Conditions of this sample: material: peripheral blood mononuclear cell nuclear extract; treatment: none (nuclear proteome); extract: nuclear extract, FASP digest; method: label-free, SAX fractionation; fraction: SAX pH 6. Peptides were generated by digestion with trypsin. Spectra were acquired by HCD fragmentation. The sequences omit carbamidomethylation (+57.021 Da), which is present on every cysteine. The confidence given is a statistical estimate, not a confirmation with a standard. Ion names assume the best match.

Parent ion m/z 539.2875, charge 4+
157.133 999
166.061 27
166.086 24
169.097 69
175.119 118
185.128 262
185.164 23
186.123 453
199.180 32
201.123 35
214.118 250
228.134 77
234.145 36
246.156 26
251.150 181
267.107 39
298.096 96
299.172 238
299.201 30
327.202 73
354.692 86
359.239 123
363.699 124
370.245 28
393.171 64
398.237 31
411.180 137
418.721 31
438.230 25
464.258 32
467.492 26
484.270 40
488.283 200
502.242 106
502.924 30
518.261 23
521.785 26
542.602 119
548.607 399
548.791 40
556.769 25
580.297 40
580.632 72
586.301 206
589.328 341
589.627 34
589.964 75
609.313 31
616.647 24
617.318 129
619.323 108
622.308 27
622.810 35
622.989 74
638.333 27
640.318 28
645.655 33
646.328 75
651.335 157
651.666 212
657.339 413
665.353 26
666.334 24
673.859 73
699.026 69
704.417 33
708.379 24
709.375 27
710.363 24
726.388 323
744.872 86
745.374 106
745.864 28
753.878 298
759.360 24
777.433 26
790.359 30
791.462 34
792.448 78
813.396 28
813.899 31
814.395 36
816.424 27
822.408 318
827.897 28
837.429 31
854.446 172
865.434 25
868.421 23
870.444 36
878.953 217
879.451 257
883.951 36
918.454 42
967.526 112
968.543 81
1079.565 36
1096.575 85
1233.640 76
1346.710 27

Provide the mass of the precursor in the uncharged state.
2153.121 Da [(m/z − 1.00728) × 4].

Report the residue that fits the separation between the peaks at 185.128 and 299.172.
Here the gap is 114.044, a match for asparagine (N) with its residue mass of 114.043.

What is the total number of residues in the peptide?
A total of 18 residues.

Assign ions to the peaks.
y1 +R: 175.119
y2 +A: 246.156
y3 +L: 359.239
y4 +E: 488.283
y5 +T: 589.328
y6 +H: 726.388
y6++: 363.699
y7 +Q: 854.446
y8 +L: 967.526
y8++: 484.270
y9 +E: 1096.575
y9++: 548.791
y10 +H: 1233.640
y10++: 617.318
y11 +L: 1346.710
y11++: 673.859
y12++ +C: 753.878
y12+++: 502.924
y13++ +H: 822.408
y13+++: 548.607
y14++ +L: 878.953
y14+++: 586.301
y15+++ +V: 619.323
y16+++ +N: 657.339
b2 +AI: 185.128
b3 +N: 299.172
b4 +V: 398.237
y6-H2O: 708.379
y6-H2O++: 354.692
y7-NH3: 837.429
y7-H2O++: 418.721
y11-NH3++: 665.353
y12-H2O++: 744.872
y13-H2O++: 813.396
y13-NH3++: 813.899
y14-NH3++: 870.444
a2: 157.133
a4: 370.245
NV-CO internal: 186.123
NV internal: 214.118
IN internal: 228.134
LH internal: 251.150
HE internal: 267.107
HC internal: 298.096
INV internal: 327.202
LHC internal: 411.180
NVLH internal: 464.258
y12-H2O++ iso1: 745.374
y13-NH3++ iso1: 814.395
y14++ iso1: 879.451

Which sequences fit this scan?
AINVLHCLHELQHTELAR (0.99)

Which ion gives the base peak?
The signal at m/z 157.133 corresponds to a2, namely the first 2 residues (AI), charge 1+, minus CO.